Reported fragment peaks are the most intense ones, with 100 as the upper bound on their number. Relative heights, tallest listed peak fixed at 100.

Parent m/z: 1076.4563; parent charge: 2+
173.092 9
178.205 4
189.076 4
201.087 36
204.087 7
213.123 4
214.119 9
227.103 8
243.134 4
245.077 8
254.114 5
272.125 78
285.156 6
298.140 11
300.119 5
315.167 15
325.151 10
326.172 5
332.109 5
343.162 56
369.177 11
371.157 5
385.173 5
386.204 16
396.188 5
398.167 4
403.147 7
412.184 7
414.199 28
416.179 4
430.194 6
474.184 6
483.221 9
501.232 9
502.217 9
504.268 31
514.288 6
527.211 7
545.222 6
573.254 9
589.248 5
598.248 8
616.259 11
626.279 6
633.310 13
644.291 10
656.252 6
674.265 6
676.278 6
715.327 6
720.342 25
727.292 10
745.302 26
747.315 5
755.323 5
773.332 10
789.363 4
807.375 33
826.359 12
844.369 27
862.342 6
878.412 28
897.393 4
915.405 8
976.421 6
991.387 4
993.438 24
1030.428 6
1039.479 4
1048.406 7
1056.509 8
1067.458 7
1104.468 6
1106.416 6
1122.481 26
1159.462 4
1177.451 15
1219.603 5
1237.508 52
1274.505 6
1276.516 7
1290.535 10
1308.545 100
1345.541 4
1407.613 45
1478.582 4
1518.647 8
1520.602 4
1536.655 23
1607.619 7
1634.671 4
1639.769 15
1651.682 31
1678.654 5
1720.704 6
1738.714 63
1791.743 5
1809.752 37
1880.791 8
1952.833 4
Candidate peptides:
#1 AEAAASDEVADEDASSEKDEL - 99%
Elemental formula: C85H134N22O43
Calculated mass: 2150.8975 Da
Error: +0.2 ppm
Share of listed intensity explained: 77%
Cleavages seen: 16 of 20
Protein: Endoplasmin homolog (LOC112291538, A9SVT7)
Residues: 829-849
Taxon: Physcomitrium patens
Residues whose order the peaks leave open: A1-E2, K18-L21
Annotated peaks: {"1308.545": "y12", "272.125": "b3", "1738.714": "y16", "343.162": "b4", "1237.508": "y11", "1407.613": "y13", "1809.752": "y17", "201.087": "b2", "807.375": "y7", "1651.682": "y15", "504.268": "y4", "878.412": "y8", "414.199": "b5", "844.369": "b9", "1122.481": "y10", "745.302": "b8", "720.342": "y6", "993.438": "y9", "1536.655": "y14", "386.204": "a5", "315.167": "a4", "633.310": "y5", "616.259": "b7", "1290.535": "y12-18", "727.292": "b8-18", "325.151": "b4-18", "214.119": "internal-AAA", "483.221": "b6-18", "173.092": "a2", "502.217": "internal-EKDE", "501.232": "b6", "598.248": "b7-18", "245.077": "internal-DE", "1880.791": "y18", "1518.647": "y14-18", "915.405": "b10", "1067.458": "precursor-18^2+", "403.147": "internal-ASDE", "1720.704": "y16-18", "1274.505": "b13", "1104.468": "y10-18", "1030.428": "b11", "976.421": "y19^2+", "1791.743": "y17-18", "332.109": "internal-SDE", "254.114": "b3-18", "396.188": "b5-18", "1345.541": "b14", "243.134": "y2-18", "789.363": "y7-18", "897.393": "b10-18", "1634.671": "y15-17"}

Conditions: Organism of origin: Physcomitrium patens. Endogenous peptide extraction as described previously; LC-MS/MS on a Q Exactive HF. Sample details: material: gametophore; extract: endogenous peptides. No protease was added before measurement. Peptides were fragmented with HCD and the spectra were recorded on Q Exactive HF.